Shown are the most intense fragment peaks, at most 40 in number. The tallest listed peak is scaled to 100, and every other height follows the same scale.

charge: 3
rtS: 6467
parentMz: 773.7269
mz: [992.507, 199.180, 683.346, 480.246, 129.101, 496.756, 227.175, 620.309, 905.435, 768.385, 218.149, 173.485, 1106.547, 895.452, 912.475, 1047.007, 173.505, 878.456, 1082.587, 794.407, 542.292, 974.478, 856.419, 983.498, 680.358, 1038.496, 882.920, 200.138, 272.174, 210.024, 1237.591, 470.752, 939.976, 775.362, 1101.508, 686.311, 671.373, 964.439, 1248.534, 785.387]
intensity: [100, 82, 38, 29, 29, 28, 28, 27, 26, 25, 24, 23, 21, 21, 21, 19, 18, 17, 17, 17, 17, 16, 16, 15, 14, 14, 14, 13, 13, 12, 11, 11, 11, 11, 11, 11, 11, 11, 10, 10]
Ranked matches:
1. LIGDAAKN[Deamidated]QVAMNPTNTVFDAK (85%)
2. LIGDAAKNQ[Deamidated]VAMNPTNTVFDAK (5%)
The fragments leave the site open.
Modified residues: deamidation on N8
Elemental formula: C100H163N27O34S
Calculated monoisotopic mass: 2318.1576 Da
Precursor mass error: +0.5 ppm
Explained intensity: 60%
Backbone bonds with an ion: 11 of 21
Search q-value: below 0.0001
Source protein: Heat shock cognate 71 kDa protein (Hspa8, P63017)
Protein positions: 50-71
Stretches of unproven order: G3-N8, V10-A11, T17-V18, F19-D20, A21-K22
Explained peaks (top candidate):
129.10 y1-H2O
199.18 a2
200.14 y2-H2O
218.15 y2
227.18 b2
480.25 y4
496.76 y9²⁺
680.36 y6
768.39 y14²⁺
794.41 y7
895.45 y8
912.48 b9
992.51 y9
1038.50 y20-NH3²⁺
1047.01 y20²⁺
1082.59 b11
1106.55 y10
1237.59 y11

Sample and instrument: Source organism: Mus musculus. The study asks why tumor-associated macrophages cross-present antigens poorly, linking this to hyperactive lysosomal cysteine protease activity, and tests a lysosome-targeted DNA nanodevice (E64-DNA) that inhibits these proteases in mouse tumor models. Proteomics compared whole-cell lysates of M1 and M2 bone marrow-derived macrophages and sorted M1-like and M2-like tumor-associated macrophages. Digestion protease: trypsin. Fragmentation by HCD; spectra measured on Orbitrap Fusion Lumos.